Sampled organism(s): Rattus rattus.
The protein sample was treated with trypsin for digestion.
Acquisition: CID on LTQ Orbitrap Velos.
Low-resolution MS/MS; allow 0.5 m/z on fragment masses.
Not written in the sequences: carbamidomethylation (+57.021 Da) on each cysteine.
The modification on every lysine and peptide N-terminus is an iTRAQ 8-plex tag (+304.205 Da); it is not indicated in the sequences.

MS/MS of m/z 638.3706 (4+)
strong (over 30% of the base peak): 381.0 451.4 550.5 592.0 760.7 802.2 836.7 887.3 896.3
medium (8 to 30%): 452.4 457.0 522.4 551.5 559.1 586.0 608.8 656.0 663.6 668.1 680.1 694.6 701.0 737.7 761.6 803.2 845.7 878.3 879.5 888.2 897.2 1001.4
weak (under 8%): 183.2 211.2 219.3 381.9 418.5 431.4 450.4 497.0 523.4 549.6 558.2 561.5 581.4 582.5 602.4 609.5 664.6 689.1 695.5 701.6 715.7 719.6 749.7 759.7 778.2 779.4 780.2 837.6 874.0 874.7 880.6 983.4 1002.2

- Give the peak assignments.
  451.4 = y(1) +K; 550.5 = y(2) +V; 663.6 = y(3) +I; 760.7 = y(4) +P; 381.0 = y(4)++; 431.4 = y(5)++ +T; 418.5 = b(1) +L; 559.1 = b(7)++; 680.1 = b(9)++ +LE; 737.7 = b(10)++ +D; 802.2 = b(11)++ +E; 896.3 = b(13)++ +ST; 1001.4 = b(15)++ +PI; 836.7 = b(12)-H2O++; 887.3 = b(13)-H2O++; 845.7 = b(12)++ or b(5); 452.4 = y(1) iso1; 551.5 = y(2) iso1; 664.6 = y(3) iso1; 761.6 = y(4) iso1

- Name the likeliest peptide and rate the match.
  * LSQVLRDLEDESTPIVK 99%

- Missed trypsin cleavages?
  After R6; 1 in total.

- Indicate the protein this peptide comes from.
  Endoplasmic reticulum transmembrane helix translocase (Atp13a1, A6KAB6, Rattus norvegicus), residues 927 to 943.

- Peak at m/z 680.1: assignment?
  m/z 680.1, ion b(9)++, the first 9 residues (LSQVLRDLE), charge 2+.

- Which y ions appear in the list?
  y1, y2, y3, y4 and y5.